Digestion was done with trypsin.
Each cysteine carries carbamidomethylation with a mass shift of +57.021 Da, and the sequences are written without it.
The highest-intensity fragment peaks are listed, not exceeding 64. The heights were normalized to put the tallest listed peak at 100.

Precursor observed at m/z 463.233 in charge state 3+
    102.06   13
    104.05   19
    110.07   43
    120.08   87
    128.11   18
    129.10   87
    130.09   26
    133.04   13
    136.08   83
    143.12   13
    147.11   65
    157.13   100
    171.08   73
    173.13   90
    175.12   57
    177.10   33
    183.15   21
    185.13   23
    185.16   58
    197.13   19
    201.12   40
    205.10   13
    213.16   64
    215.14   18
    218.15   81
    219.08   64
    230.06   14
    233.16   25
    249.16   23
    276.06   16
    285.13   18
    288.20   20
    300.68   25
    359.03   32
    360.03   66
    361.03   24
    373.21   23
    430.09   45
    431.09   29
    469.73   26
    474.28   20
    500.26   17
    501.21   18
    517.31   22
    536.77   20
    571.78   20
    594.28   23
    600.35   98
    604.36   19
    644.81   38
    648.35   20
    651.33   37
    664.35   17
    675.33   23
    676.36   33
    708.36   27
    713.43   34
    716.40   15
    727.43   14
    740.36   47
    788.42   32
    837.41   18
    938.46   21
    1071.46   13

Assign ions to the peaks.
147.11 -> y(1) +K, 218.15 -> y(2) +A, 675.33 -> y(6), 788.42 -> y(7) +L, 536.77 -> y(9)++ +FH, 594.28 -> y(10)++ +D, 644.81 -> y(11)++ +T, 201.12 -> b(2) +VT, 129.10 -> y(1)-H2O, 130.09 -> y(1)-NH3, 173.13 -> a(2), 501.21 -> int(TDFH), 110.07 -> immonium H, 120.08 -> immonium F

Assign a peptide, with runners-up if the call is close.
VTDFHLDNLDAK
Confidence: 0.99
Lower-ranked matches: n/a

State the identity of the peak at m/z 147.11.
Ion: y(1). m/z: 147.11. Corresponds to the last residue (K), charge 1+.

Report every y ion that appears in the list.
y1, y2, y6, y7, y9, y10 and y11.

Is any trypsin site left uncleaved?
None.